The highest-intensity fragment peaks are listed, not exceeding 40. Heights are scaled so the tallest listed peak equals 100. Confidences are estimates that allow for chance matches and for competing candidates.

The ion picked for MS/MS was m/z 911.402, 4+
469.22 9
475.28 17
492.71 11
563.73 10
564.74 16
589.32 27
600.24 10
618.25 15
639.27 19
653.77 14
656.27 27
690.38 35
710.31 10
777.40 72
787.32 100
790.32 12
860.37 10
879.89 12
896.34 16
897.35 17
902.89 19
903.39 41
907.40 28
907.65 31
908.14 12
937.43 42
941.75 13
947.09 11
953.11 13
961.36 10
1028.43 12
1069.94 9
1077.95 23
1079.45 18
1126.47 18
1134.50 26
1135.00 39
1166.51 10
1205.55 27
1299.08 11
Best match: C[Carbamidomethyl]IHSSAMPQNYQDSLGHEVIVN[Ammonia-loss]NQC[Carbamidomethyl]STNSLQK - 0.15; alternatively C[Carbamidomethyl]IHSSAMPQNYQDSLGHEVIVNN[Ammonia-loss]QC[Carbamidomethyl]STNSLQK - 0.15; alternatively C[Carbamidomethyl]IHSSAMPQNYQDSLGHEVIVNNQ[Ammonia-loss]C[Carbamidomethyl]STNSLQK - 0.10
Same sequence; the site is what is uncertain.
Precursor neutral mass: 3641.579 Da
Fragment assignments (top candidate): 469.22 -> y8(2+); 475.28 -> y4; 563.73 -> b10(2+); 589.32 -> y5; 656.27 -> b6; 690.38 -> y6; 777.40 -> y7; 787.32 -> b7; 937.43 -> y8; 1028.43 -> b18(2+); 1077.95 -> b19(2+); 1126.47 -> b10; 1134.50 -> b20(2+); 1135.00 -> b20(2+) M+1

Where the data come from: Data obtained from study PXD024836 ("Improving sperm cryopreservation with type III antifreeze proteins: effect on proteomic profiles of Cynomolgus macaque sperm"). Experimental condition: organism: Macaca fascicularis; material: sperm. Digestion of the proteins employed trypsin. Acquisition was done on timsTOF Pro.